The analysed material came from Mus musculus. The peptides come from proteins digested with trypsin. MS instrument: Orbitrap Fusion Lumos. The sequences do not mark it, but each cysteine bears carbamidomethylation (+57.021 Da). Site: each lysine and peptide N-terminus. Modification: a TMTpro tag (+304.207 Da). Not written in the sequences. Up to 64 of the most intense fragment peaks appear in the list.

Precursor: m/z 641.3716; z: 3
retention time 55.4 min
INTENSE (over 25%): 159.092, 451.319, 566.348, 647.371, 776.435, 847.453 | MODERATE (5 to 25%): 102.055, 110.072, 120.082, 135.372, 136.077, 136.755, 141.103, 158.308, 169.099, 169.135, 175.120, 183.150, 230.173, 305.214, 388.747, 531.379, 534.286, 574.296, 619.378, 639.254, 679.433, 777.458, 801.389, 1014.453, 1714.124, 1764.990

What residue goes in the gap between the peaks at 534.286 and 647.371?
The gap amounts to 113.085; the matching residue is leucine or isoleucine (L/I) at residue mass 113.084.

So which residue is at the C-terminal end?
K, lysine.

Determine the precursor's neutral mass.
1921.093 Da, the result of (m/z minus 1.00728) times 3.

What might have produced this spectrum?
  DGGLEAWLPLDK - very high, 99%

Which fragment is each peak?
451.32 (y1 +K); 566.35 (y2 +D); 679.43 (y3 +L); 388.75 (y4++ +P); 534.29 (b3 +DGG); 647.37 (b4 +L); 847.45 (b6 +EA); 619.38 (a4); 102.06 (imm E); 159.09 (imm W); 305.21 (cleaved tag)

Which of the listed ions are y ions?
y1, y2, y3 and y4.

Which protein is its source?
Solute carrier family 22 member 6 (Slc22a6, Q8VC69), residues 60 to 71.

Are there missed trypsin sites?
No missed cleavages.

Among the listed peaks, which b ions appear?
b3, b4 and b6.